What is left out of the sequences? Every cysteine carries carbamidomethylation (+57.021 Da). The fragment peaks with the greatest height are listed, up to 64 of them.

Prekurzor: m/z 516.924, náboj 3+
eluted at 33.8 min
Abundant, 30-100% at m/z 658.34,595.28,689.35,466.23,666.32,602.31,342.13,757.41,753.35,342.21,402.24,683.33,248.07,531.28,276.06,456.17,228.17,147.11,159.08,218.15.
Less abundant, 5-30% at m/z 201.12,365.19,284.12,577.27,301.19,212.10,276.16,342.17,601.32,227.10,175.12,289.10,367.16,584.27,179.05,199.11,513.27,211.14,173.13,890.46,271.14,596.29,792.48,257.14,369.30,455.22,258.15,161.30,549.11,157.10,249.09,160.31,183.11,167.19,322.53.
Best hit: VKNPEDLSAETM(ox)AK
P(correct): 0.99
PTMs: oxidation on M12
Molecular formula: C64H109N17O25S
Monoisotopic mass: 1547.7501 Da
Taxon: Homo sapiens
Precursor neutral mass: 1547.750 Da
Order taken from the database: V1-K2, P4-D6
Fragment assignments: y5 595.28, y7-CH4SO 689.35, y4 466.23, y6 666.32, y6-CH4SO 602.31, int. PED 342.13, y7 753.35, b3 342.21, y4-CH4SO 402.24, b6 683.33, y5-CH4SO 531.28, int. NPED 456.17, b2 228.17, y1 147.11, y2 218.15, y2-NH3 201.12, y3 365.19, y5-H2O 577.27, y3-CH4SO 301.19, b6^2 342.17, b2-NH3 211.14, int. PEDL 455.22

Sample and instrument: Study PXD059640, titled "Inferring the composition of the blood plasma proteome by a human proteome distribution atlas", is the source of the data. The sample analysed here came from Homo sapiens. Cleavage enzyme: trypsin. Data were collected with HCD fragmentation on Q Exactive.